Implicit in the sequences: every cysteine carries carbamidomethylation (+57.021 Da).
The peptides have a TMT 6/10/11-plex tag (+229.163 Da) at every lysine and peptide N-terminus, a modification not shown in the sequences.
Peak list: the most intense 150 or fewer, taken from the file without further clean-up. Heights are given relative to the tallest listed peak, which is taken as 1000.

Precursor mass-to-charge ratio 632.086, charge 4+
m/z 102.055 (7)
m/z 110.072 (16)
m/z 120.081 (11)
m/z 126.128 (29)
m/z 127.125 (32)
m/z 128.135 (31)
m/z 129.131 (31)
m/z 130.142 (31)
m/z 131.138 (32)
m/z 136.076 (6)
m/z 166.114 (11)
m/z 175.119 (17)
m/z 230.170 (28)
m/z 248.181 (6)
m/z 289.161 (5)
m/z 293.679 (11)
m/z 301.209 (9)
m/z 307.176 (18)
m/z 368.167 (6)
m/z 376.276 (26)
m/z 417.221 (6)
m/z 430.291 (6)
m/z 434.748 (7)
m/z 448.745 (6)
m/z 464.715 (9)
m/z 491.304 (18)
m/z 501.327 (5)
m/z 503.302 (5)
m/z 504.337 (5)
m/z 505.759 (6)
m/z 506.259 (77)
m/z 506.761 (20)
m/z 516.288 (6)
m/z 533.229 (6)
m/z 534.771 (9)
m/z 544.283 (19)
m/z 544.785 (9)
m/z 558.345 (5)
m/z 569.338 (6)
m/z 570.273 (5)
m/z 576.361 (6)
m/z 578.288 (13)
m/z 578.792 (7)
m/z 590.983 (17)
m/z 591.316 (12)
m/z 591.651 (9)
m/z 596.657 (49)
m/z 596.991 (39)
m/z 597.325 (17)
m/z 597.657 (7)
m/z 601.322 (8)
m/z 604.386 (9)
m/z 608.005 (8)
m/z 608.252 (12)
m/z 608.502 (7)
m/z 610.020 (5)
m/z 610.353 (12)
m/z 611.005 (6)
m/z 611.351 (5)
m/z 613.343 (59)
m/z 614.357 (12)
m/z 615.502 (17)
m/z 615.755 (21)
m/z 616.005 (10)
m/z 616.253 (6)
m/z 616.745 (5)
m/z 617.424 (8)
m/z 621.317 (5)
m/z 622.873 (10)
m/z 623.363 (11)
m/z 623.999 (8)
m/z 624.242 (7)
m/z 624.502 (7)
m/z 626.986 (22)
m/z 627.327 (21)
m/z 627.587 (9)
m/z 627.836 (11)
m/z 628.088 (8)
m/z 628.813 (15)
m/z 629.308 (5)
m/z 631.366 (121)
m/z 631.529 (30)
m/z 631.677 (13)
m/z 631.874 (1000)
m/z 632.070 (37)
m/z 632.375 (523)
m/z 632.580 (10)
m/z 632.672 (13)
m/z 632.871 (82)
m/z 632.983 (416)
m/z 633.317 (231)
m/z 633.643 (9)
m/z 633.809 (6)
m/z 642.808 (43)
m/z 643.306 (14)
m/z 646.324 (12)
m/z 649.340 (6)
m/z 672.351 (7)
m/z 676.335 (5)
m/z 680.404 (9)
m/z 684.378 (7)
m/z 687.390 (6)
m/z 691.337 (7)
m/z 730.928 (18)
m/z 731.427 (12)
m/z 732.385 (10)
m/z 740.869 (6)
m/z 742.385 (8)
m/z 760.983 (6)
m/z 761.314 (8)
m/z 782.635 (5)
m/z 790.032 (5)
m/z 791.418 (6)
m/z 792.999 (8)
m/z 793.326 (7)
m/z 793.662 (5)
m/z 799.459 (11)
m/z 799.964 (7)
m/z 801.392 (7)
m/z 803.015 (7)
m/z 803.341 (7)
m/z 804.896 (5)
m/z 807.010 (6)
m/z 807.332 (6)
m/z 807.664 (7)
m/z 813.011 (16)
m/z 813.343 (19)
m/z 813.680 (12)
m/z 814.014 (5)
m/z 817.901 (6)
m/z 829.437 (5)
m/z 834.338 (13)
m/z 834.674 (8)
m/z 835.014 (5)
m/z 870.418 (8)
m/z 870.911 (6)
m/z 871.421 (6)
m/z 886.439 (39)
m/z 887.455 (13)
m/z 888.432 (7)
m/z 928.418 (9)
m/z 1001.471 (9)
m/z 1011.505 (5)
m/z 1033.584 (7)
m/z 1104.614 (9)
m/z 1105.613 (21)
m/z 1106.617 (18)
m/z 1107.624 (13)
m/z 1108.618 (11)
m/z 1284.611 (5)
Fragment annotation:
m/z 376.276: y1
m/z 504.337: y2
m/z 680.404: y10++
m/z 730.928: y11++
m/z 799.459: y12++
m/z 676.335: b4
m/z 928.418: b6
m/z 464.715: b6++
m/z 1011.505: b16++
m/z 627.587: precursor-H2O++++
m/z 102.055: Imm-E
m/z 110.072: Imm-H
m/z 120.081: Imm-F
m/z 230.170: tag ion
m/z 126.128: reporter
m/z 127.125: reporter
m/z 128.135: reporter
m/z 129.131: reporter
m/z 130.142: reporter
m/z 131.138: reporter
m/z 627.836: precursor-H2O++++ M+1
m/z 628.088: precursor-H2O++++ M+2
m/z 731.427: y11++ M+1
m/z 799.964: y12++ M+1
ID: EESTHDHTVERPAFGVQK
Probability: 0.90
Modified residues: only the fixed ones | Formula: C104[13C]8H175N29[15N]2O35 | Monoisotopic mass: 2524.3076 Da | Explained intensity: 9% | Cleavages seen: 6 of 17 | Taxon: Rattus norvegicus | Observed mass: 2524.315 Da | Residues the ladder does not order: E1-T4, H5-D6, V9-V16
Probably co-isolated: RAEYFDGSEPVQNR (3+, m/z 632.99): y1 175.119, y2 289.161, y3 417.221, y4 516.288, y5 613.343, y6 742.385, y8 886.439, y9 1001.471, b9 1284.611

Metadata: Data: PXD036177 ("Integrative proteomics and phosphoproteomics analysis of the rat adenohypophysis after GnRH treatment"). Source species: Rattus norvegicus. Sample details: material: adenohypophysis; multiplexed conditions: negative control and GnRH (gonadorelin) treated. Protein cleavage by trypsin. Fragmentation was carried out by HCD, with Q Exactive HF as the instrument.